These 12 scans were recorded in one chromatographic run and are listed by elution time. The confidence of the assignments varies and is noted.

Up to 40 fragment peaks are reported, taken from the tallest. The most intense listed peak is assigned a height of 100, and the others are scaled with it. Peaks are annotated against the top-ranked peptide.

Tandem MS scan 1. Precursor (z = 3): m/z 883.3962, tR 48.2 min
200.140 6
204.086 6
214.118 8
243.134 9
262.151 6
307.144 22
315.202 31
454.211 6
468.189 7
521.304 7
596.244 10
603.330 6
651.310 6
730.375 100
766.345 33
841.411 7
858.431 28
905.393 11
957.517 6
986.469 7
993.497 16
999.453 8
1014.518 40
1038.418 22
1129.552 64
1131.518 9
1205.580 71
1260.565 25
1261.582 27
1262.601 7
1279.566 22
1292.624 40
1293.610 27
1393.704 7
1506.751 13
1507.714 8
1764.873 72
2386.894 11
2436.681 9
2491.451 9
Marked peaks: {"y2+": 262.151, "b4+": 468.189, "b5+": 596.244, "y6+": 730.375, "b7+": 766.345, "y7-NH3+": 841.411, "y7+": 858.431, "y8+": 957.517, "y9+": 1014.518, "y10+": 1129.552}
Ranking:
* DSQHQGLYSDGAQMN(+0.98)GVQPEEISR isolated at M+1, 90%
Monoisotopic mass: 2646.1616 Da

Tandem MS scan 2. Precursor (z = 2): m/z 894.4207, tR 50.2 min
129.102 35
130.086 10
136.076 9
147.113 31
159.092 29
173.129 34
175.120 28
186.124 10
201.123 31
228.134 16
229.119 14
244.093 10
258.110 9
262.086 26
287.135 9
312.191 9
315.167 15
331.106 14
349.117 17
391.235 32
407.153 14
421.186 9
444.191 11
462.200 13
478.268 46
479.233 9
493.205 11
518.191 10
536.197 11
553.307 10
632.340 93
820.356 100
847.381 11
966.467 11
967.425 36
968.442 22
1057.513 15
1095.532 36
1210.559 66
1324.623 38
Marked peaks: {"y1+": 175.120, "b2+": 262.086, "b3-H2O+": 331.106, "b3+": 349.117, "b4-H2O+": 444.191, "b4+": 462.200, "y7+": 820.356, "y8+": 967.425, "y9+": 1095.532, "y10+": 1210.559}
Ranking:
* TC(+57.02)SLLDKFPETTGC(+57.02)R isolated at M+3, 99%
Monoisotopic mass: 1783.8233 Da
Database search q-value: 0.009

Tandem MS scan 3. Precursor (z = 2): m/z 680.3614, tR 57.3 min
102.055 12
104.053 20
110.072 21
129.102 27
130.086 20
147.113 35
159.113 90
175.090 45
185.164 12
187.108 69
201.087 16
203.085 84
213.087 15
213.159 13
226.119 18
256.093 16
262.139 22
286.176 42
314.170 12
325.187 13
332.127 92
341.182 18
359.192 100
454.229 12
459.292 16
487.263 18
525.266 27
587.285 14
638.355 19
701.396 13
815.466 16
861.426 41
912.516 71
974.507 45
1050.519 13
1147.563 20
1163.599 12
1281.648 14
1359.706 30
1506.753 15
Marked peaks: {"imm(E)": 102.055, "imm(M)": 104.053, "y1-H2O+": 129.102, "y1-NH3+": 130.086, "y1+": 147.113, "a2+": 175.090, "b2+": 203.085, "int. PGA": 226.119, "int. AEL": 314.170, "int. PGAV": 325.187, "b3+": 332.127, "int. PGAVE": 454.229, "y4+": 459.292, "int. PGAVEA": 525.266, "y8+": 815.466, "y9+": 912.516}
Ranking:
* MAELPGAVEALQK isolated at M+3, 90%
Monoisotopic mass: 1355.7119 Da
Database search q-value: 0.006

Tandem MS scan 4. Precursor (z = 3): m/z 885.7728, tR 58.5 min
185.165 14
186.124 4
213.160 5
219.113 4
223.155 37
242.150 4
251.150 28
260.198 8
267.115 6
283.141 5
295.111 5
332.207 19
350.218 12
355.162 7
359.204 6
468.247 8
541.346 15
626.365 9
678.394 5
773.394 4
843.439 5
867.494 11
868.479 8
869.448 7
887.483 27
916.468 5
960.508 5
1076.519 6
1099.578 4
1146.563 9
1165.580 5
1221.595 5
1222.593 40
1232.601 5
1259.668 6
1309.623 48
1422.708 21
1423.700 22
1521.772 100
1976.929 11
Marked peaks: {"a2+": 185.165, "b2+": 213.160, "y2+": 260.198, "b7+": 678.394, "y6+": 773.394, "y23++": 1221.595, "y10+": 1232.601, "b14+": 1259.668, "b15+": 1422.708, "b15+ isotope": 1423.700, "y18+": 1976.929}
Ranking:
* LVSGIAHPGPAAGMYETTQHFNDIK isolated at M+1, 90%
Monoisotopic mass: 2653.2959 Da
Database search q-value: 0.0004

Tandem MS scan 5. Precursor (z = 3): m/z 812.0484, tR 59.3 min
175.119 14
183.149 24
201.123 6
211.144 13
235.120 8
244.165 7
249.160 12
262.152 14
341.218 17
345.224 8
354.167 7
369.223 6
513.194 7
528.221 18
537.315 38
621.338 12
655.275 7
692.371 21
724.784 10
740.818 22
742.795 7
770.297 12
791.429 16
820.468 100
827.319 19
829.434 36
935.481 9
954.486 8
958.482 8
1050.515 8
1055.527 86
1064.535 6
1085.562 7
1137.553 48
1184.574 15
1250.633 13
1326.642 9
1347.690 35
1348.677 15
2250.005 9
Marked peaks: {"y1+": 175.119, "y3+": 345.224, "int. PN(+0.98)GQD": 513.194, "y5+": 621.338, "y6+": 692.371, "y7+": 829.434, "y8+": 958.482, "y9+": 1055.527, "y10+": 1184.574, "y12+": 1326.642, "y22+": 2250.005}
Ranking:
* ALPN(+0.98)GQDAADGPAAEPEHAFEGLR, 80%
* ALPNGQDAADGPAAEPEHAFEGLR isolated at M+1, 5%
* something unlisted, 15%
The extra dalton could be deamidation or an isotope peak.

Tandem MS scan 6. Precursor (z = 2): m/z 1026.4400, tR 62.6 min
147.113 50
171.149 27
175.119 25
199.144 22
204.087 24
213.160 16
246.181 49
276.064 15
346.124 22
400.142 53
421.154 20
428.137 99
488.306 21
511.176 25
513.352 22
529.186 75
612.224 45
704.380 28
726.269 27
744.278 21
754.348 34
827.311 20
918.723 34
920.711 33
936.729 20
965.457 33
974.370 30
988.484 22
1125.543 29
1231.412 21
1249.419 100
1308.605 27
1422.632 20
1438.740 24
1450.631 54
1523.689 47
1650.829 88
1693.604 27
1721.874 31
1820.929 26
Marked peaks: {"y1+": 147.113, "int. IV": 213.160, "y2+": 246.181, "int. C(+57.02)D": 276.064, "int. TDE": 346.124, "a3+": 400.142, "b3+": 428.137, "y4+": 488.306, "b4-H2O+": 511.176, "b4+": 529.186, "b5-H2O+": 612.224, "y6+": 704.380, "b6-H2O+": 726.269, "b6+": 744.278, "b7-H2O+": 827.311, "b8+": 974.370, "b10-H2O+": 1231.412, "b10+": 1249.419, "y11+": 1308.605, "y12+": 1422.632, "y13+": 1523.689, "b14+": 1693.604}
Ranking:
* C(+39.99)FHTTNTEC(+57.02)DVTDEIVK, 70%
* something unlisted, 30%

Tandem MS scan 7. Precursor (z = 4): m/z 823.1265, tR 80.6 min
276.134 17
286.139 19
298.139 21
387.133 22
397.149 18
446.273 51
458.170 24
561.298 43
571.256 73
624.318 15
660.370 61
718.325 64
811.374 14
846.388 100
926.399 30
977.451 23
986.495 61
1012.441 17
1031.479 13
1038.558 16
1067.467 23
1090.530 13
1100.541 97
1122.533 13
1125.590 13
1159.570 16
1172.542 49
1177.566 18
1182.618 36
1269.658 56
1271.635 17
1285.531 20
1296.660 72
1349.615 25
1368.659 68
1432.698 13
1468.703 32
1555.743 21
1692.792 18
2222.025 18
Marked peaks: -
Ranking: no peptide assigned

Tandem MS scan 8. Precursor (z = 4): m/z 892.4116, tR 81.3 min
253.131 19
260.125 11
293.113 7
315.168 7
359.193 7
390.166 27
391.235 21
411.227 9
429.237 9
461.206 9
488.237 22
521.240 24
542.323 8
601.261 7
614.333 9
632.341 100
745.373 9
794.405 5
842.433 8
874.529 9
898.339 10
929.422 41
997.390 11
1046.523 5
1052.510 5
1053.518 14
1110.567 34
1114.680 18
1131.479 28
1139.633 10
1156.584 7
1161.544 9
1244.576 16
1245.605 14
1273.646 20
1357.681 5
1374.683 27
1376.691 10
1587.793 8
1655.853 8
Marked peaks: {"int. EY": 293.113, "int. SLN": 315.168, "int. PYE": 390.166, "y3+": 391.235, "int. PYEA": 461.206, "y6-H2O+": 614.333, "y6+": 632.341, "y15++": 794.405, "y8-NH3+": 842.433, "b8+": 898.339, "b9+": 997.390, "y20-NH3++": 1046.523, "y11+": 1110.567, "y12+": 1273.646, "y13+": 1374.683, "y15+": 1587.793}
Ranking:
* DGSC(+57.02)SVEYVPYEAGTYSLNVTYGGHQVPGSPFK isolated at M+1, 90%
Monoisotopic mass: 3564.6144 Da
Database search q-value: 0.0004

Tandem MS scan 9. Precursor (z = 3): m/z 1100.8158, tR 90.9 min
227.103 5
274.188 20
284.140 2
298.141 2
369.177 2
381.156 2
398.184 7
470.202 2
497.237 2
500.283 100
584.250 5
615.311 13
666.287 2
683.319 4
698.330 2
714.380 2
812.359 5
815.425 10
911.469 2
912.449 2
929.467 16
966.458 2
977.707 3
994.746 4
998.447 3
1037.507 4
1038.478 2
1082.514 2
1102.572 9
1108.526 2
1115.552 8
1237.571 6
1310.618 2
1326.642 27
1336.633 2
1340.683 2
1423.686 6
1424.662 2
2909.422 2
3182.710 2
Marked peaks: {"int. PE": 227.103, "y2+": 274.188, "int. PW": 284.140, "b3-NH3+": 381.156, "b3+": 398.184, "int. PWGE": 470.202, "y4+": 500.283, "b5+": 584.250, "y5+": 615.311, "b6-NH3+": 666.287, "b6+": 683.319, "y6+": 714.380, "b7+": 812.359, "y7+": 815.425, "y8-H2O+": 911.469, "y8-NH3+": 912.449, "y8+": 929.467, "b8+": 998.447, "y9+": 1115.552, "y11+": 1326.642}
Ranking:
* NPWGEVEWTGQWNDNC(+57.02)PNWNTVDPEVR isolated at M+1, 90%
Monoisotopic mass: 3298.4163 Da
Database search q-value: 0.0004

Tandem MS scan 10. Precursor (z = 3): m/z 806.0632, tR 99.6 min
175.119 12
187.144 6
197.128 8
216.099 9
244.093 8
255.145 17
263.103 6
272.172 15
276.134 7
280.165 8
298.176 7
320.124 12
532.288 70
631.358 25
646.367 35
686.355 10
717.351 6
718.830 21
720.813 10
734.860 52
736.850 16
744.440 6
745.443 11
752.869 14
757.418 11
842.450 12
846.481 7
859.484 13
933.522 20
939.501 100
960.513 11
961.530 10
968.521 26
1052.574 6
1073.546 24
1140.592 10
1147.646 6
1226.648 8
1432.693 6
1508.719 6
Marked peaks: {"y1+": 175.119, "int. SLP-H2O": 280.165, "int. SLP": 298.176, "y6+": 686.355, "y8+": 842.450, "y9+": 939.501, "y10+": 1052.574, "y12+": 1226.648}
Ranking:
* ETIEDVEEMLSSLPGVTSVHSR isolated at M+1, 90%
Monoisotopic mass: 2414.1635 Da
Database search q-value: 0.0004

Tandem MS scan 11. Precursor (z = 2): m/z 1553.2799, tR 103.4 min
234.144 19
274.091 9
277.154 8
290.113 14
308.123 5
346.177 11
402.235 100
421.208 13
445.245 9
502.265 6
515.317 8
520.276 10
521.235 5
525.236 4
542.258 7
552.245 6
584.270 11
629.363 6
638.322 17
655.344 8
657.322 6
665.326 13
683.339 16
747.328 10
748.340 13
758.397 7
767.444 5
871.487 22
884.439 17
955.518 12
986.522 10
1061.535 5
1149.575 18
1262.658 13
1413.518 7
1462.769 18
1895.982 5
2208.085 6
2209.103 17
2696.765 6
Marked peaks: {"y2+": 234.144, "int. YL": 277.154, "int. YGS-H2O": 290.113, "int. YGS": 308.123, "y4+": 402.235, "int. GSYL": 421.208, "y5+": 515.317, "b5-H2O+": 552.245, "y6+": 629.363, "a6+": 655.344, "b6-H2O+": 665.326, "b6+": 683.339, "y7+": 758.397, "y8+": 871.487, "y9+": 986.522, "y10+": 1149.575, "y11+": 1262.658, "y13+": 1462.769, "y17+": 1895.982, "y20+": 2209.103}
Ranking:
* VYGSYLVNPESGYNVSLLYDLENLPASK isolated at M+1, 85%
* something unlisted, 15%
Monoisotopic mass: 3103.5390 Da
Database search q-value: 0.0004

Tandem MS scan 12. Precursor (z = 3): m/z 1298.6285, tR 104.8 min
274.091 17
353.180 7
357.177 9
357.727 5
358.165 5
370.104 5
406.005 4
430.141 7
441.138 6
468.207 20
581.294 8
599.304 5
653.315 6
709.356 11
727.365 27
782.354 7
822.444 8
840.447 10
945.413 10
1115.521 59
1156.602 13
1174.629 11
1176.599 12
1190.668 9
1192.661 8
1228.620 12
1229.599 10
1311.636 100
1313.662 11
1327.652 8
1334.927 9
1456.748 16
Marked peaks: {"b3-NH3+": 353.180, "int. IQD": 357.177, "int. DPC(+57.02)G": 430.141, "b4-NH3+": 468.207, "b5-NH3+": 581.294, "y5+": 653.315, "b6-H2O+": 709.356, "b6+": 727.365, "y6+": 782.354, "b7-H2O+": 822.444, "b7+": 840.447, "y7+": 945.413, "y9+": 1115.521, "y10+": 1228.620, "y11+": 1327.652}
Ranking:
* QIQDLEIPSVEVDPC(+57.02)GDAQAAAEGAVLGLYEYDDLK isolated at M+2, 60%
* something unlisted, 40%

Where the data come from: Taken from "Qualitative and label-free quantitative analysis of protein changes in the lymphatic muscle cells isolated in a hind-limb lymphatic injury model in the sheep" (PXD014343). Sample species: Ovis aries. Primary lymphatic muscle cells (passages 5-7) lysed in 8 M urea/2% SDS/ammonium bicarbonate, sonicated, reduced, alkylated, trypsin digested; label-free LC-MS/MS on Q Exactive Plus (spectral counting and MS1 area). Sample details: material: primary lymphatic muscle cells (cultured); medium: DMEM high glucose with 10% fetal bovine serum; pooling: cells pooled from three sheep by leg of origin. Cleaved with trypsin.